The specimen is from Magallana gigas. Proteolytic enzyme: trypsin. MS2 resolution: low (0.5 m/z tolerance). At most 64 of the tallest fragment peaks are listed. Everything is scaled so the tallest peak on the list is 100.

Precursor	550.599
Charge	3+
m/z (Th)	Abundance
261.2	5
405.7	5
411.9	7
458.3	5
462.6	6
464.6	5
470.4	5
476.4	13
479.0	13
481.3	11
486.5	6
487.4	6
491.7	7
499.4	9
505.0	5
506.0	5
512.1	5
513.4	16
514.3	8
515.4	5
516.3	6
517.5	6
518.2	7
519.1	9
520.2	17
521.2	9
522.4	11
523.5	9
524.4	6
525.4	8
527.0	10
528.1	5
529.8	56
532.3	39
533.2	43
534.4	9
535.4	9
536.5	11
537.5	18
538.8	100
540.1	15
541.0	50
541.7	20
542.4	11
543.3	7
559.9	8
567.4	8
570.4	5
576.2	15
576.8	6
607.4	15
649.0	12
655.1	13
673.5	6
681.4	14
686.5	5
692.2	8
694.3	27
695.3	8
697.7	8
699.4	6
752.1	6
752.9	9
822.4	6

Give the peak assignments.
y2 = 261.2; y7(2+) = 411.9; y8(2+) = 476.4; b8(2+) = 479.0; b4-H2O = 481.3; b4 = 499.4; b9-H2O(2+) = 513.4; y4 = 520.2; b9(2+) = 522.4; y9(2+) = 541.0; b5 = 570.4; y10(2+) = 576.2; y5 = 607.4; b6-H2O = 681.4; y6 = 694.3; b6 = 699.4; y7 = 822.4

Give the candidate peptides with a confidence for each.
EKQIAEEQSSC[Carbamidomethyl]VNK - 0.99

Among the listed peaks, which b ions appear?
b4, b5, b6, b8 and b9.

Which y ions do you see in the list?
y2, y4, y5, y6, y7, y8, y9 and y10.